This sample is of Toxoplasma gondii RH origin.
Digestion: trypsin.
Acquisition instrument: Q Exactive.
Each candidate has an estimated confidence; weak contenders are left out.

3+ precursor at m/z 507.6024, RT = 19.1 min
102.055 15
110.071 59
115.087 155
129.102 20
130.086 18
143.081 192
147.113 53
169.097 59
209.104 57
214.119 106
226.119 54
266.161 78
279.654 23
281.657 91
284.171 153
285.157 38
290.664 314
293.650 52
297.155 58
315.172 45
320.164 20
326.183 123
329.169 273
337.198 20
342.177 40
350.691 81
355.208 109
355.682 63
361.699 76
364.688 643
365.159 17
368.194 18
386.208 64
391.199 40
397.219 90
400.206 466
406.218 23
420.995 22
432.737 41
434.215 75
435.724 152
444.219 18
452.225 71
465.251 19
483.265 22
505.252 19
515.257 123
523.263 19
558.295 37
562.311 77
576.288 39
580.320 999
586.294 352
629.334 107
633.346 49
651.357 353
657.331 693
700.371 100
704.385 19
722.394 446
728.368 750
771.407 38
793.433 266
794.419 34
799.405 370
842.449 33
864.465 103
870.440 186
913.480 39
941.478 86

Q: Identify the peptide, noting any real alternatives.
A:
  GRTEAAAAAAAPQAHK (99%)

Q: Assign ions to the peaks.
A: Imm-E 102.055 | Imm-H 110.071 | internal-AA-CO 115.087 | y1-H2O 129.102 | y1-NH3 130.086 | internal-AA 143.081 | y1 147.113 | internal-AP 169.097 | internal-AH 209.104 | internal-AAA 214.119 | internal-PQ 226.119 | y2-H2O 266.161 | y2 284.171 | internal-AAAA 285.157 | y5 2+ 290.664 | b6 2+ 293.650 | internal-APQ 297.155 | b7-H2O 2+ 320.164 | y6 2+ 326.183 | b7 2+ 329.169 | y3-H2O 337.198 | y3 355.208 | b8-H2O 2+ 355.682 | y7 2+ 361.699 | b8 2+ 364.688 | internal-AAPQ 368.194 | b9-H2O 2+ 391.199 | y8 2+ 397.219 | b9 2+ 400.206 | y9 2+ 432.737 | internal-PQAH 434.215 | b10 2+ 435.724 | b4 444.219 | y4 483.265 | b5 515.257 | a6 558.295 | y5 580.320 | b6 586.294 | a7 629.334 | y6 651.357 | b7 657.331 | a8 700.371 | y7 722.394 | b8 728.368 | a9 771.407 | y8 793.433 | b9 799.405 | a10 842.449 | y9 864.465 | b10 870.440 | a11 913.480 | b11 941.478

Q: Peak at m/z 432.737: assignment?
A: The ion y9 2+ gives the peak at m/z 432.737; it corresponds to the last 9 residues (AAAAPQAHK), charge 2+.

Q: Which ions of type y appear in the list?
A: y1, y2, y3, y4, y5, y6, y7, y8 and y9.

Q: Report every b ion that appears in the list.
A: b4, b5, b6, b7, b8, b9, b10 and b11.